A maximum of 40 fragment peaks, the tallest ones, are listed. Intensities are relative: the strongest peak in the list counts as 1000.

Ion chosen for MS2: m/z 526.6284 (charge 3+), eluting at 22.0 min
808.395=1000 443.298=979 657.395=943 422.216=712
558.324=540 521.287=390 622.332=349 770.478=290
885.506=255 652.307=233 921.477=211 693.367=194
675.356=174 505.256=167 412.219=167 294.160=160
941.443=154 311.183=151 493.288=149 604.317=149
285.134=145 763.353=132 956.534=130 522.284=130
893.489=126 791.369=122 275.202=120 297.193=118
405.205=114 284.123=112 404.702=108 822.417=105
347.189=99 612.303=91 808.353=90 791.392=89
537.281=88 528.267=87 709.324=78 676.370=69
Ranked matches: none found
Observed mass: 1576.863 Da

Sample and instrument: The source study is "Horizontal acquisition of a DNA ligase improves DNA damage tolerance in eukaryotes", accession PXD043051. The sample under study is from Adineta vaga. Recorded for this sample: material: whole animal soluble protein extract. Proteins were proteolysed with trypsin. MS/MS acquired on timsTOF Pro.